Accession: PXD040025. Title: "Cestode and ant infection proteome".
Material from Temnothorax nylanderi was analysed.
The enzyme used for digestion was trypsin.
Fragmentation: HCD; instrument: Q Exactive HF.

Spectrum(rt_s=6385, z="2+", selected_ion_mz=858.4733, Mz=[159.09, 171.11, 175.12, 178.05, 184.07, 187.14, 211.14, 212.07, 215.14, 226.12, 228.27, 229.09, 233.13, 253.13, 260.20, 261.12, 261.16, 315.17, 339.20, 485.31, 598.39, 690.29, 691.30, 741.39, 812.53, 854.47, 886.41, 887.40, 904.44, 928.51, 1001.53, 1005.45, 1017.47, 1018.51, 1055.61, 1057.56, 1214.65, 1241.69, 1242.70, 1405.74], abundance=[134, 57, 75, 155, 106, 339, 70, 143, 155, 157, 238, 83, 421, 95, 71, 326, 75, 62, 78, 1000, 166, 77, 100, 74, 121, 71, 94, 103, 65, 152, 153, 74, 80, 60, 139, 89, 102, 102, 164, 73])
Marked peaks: 159.09 imm(W), 187.14 a2, 211.14 LP internal, 215.14 b2, 226.12 PQ internal, 233.13 PY-28 internal, 260.20 y2, 261.12 PY internal, 339.20 IPQ internal, 485.31 y4, 598.39 y5, 690.29 PYWNE internal, 812.53 y7, 886.41 b7-18, 887.40 b7-17, 904.44 b7, 1005.45 b8, 1055.61 y9, 1241.69 y10
Match: TLPYWNETIIPQLK
P(correct): 99%
Modified residues: none
Monoisotopic mass: 1714.9294 Da
Error: +1.5 ppm
Share of listed intensity explained: 63%
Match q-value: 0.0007
Residues whose order the peaks leave open: T1-L2, P3-Y4, N6-E7, P11-Q12, L13-K14